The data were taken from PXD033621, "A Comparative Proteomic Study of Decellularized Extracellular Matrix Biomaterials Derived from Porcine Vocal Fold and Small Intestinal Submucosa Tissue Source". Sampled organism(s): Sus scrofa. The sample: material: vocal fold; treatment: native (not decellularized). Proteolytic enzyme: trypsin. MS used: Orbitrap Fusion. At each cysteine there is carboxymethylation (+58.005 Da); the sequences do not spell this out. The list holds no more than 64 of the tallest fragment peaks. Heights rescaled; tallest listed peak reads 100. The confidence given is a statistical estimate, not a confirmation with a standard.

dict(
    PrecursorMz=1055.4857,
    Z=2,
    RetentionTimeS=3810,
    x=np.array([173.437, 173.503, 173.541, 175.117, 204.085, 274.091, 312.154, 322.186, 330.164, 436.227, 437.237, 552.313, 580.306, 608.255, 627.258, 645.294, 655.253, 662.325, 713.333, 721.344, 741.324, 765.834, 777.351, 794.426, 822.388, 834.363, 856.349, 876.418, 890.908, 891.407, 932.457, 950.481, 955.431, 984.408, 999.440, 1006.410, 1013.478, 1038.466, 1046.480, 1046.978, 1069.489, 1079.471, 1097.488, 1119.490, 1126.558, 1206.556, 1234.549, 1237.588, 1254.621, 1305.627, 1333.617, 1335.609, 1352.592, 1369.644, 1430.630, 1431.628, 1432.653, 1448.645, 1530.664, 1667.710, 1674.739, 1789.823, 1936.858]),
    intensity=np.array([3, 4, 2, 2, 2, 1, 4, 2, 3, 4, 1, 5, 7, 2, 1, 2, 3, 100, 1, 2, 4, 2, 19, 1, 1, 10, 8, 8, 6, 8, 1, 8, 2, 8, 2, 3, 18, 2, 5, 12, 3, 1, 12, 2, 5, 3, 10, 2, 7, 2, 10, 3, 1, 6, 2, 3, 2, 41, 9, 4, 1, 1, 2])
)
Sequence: LSELHCDQLHVDPENFR
Posterior probability: 99%
Modified residues: only the fixed ones; Formula: C90H136N26O31S; Share of listed intensity explained: 88%; Neutral mass: 2108.957 Da; Order not fixed by the main ion series: L1-S2, P13-E14
Matched peaks: 175.117 = y1, 312.154 = b3-H2O, 322.186 = y2, 330.164 = b3, 436.227 = y3, 552.313 = a5, 580.306 = b5, 645.294 = y5-NH3, 662.325 = y5, 741.324 = b6, 765.834 = y12^2, 777.351 = y6, 834.363 = y13^2, 856.349 = b7, 876.418 = y7, 890.908 = y14^2, 891.407 = y14^2+i, 955.431 = y15^2, 984.408 = b8, 1013.478 = y8, 1046.480 = precursor-H2O^2, 1046.978 = precursor-NH3^2, 1069.489 = a9, 1079.471 = b9-H2O, 1097.488 = b9, 1126.558 = y9, 1206.556 = a10, 1234.549 = b10, 1237.588 = y10-NH3, 1254.621 = y10, 1305.627 = a11, 1333.617 = b11, 1369.644 = y11, 1430.630 = b12-H2O, 1431.628 = b12-NH3, 1448.645 = b12, 1530.664 = y12, 1667.710 = y13, 1674.739 = b14